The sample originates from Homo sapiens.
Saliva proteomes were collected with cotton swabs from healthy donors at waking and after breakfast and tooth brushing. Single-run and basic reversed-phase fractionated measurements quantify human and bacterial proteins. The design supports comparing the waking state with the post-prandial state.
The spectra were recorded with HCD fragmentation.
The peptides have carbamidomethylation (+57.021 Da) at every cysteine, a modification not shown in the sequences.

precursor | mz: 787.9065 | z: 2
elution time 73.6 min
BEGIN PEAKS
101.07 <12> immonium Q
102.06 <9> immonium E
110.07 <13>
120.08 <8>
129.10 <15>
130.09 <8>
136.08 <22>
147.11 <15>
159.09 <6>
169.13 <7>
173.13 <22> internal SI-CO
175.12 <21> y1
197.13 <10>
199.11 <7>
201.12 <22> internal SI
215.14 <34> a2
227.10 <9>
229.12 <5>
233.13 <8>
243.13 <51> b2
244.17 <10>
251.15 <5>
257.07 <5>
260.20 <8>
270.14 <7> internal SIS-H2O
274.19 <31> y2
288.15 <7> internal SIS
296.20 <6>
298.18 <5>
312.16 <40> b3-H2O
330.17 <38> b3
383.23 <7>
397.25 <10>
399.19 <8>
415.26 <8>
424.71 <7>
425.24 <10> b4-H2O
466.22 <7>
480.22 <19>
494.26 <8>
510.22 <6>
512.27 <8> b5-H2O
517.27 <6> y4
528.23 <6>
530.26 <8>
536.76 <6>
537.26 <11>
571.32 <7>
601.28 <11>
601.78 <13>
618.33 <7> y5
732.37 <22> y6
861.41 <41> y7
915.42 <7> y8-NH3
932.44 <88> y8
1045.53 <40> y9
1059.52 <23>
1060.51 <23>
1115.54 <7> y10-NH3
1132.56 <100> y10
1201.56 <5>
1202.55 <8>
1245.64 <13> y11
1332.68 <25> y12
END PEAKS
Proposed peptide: LESISLAENTQDVR, confident, 99%
Modifications: none; Error: +2.3 ppm; Intensity explained: 64%; From protein: Sulfotransferase 2B1 (SULT2B1, O00204); Residues: 46-59; Protein's organism: Homo sapiens